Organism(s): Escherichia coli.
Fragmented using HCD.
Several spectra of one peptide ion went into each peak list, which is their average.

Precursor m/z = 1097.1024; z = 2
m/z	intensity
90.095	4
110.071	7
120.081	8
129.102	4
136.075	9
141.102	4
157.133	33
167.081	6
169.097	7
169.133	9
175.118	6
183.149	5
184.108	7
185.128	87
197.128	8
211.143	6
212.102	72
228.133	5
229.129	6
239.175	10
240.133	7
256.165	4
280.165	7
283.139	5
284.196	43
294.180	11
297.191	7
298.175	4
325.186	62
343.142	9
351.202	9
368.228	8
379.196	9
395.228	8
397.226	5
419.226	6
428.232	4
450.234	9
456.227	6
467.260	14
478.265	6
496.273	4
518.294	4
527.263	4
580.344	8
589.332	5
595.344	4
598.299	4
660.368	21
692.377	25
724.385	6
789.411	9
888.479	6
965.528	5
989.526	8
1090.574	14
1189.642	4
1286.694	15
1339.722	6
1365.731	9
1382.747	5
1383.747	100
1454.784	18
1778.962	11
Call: AIVMPNLAPPVTTVEAAVAYR[Label:13C(6)15N(4)]
How sure: 99%
Theoretical neutral mass: 2192.1903 Da | Bonds covered: 15 of 20 | Source protein: Dihydroorotase (pyrC, P05020) | Protein's organism: Escherichia coli
What each peak is: 136.075 imm Y, 141.102 internal AP-CO, 157.133 a2+, 169.097 internal AP, 169.133 internal PV-CO, 184.108 internal PN-CO, 185.128 b2+, 197.128 internal PV, 212.102 internal PN, 228.133 internal NL, 280.165 internal PVT-H2O, 284.196 b3+, 294.180 internal PPV, 298.175 internal PVT, 325.186 internal PNL, 343.142 internal MPN, 395.228 internal PPVT, 397.226 b4-H2O+, 419.226 y3+, 456.227 internal MPNL, 496.273 internal PPVTT, 518.294 y4+, 589.332 y5+, 595.344 internal PPVTTV, 660.368 y6+, 692.377 y13++, 789.411 y7+, 888.479 y8+, 989.526 y9+, 1090.574 y10+, 1189.642 y11+, 1286.694 y12+, 1365.731 y13-H2O+, 1383.747 y13+, 1454.784 y14+, 1778.962 y17+